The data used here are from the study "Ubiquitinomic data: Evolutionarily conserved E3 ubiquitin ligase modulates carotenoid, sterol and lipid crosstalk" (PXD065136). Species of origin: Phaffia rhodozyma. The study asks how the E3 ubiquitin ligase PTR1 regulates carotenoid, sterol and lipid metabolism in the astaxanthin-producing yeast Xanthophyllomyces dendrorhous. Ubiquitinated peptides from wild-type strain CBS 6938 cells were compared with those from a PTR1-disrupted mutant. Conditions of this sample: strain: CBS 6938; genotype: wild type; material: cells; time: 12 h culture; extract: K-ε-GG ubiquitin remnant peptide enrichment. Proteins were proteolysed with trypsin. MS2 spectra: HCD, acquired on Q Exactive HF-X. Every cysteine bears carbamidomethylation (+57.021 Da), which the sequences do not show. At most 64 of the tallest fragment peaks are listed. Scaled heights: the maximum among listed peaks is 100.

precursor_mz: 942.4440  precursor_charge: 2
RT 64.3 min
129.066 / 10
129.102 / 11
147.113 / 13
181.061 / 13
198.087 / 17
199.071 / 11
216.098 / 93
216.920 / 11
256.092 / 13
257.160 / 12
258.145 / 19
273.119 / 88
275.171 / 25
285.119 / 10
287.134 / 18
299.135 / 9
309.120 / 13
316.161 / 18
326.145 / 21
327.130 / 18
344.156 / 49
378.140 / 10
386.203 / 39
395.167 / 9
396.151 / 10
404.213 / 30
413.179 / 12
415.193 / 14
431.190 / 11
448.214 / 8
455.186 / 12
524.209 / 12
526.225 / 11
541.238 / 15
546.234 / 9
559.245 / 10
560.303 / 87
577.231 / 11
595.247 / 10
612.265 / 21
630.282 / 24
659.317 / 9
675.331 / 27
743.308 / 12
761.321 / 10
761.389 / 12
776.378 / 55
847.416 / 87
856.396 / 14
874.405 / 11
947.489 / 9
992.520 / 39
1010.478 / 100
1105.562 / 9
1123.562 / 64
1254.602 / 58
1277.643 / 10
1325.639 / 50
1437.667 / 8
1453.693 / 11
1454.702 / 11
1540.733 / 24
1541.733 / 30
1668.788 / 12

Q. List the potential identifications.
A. SQGASQAMLYATDGVEQK (prob. 0.99)

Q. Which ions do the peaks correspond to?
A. int. GA 129.066; y1-H2O 129.102; y1 147.113; b2-H2O 198.087; b2-NH3 199.071; b2 216.098; b3-NH3 256.092; y2-H2O 257.160; y2-NH3 258.145; b3 273.119; y2 275.171; int. ASQ 287.134; a4 316.161; b4-H2O 326.145; b4-NH3 327.130; b4 344.156; y3-H2O 386.203; y3 404.213; b5-H2O 413.179; b5 431.190; b6-H2O 541.238; b6 559.245; y5 560.303; b7 630.282; y6 675.331; b8-H2O 743.308; b8 761.321; y7 776.378; y8 847.416; b9-H2O 856.396; b9 874.405; y9 1010.478; y10 1123.562; y11 1254.602; y12 1325.639; y13 1453.693; y13+i 1454.702; y14 1540.733; y14+i 1541.733; y16 1668.788

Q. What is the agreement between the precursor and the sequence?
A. Computed m/z 942.4438, giving +0.2 ppm error.

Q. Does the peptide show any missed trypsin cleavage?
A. No missed cleavages.

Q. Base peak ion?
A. Assignment for m/z 1010.478: y9, i.e. the last 9 residues (YATDGVEQK), charge 1+.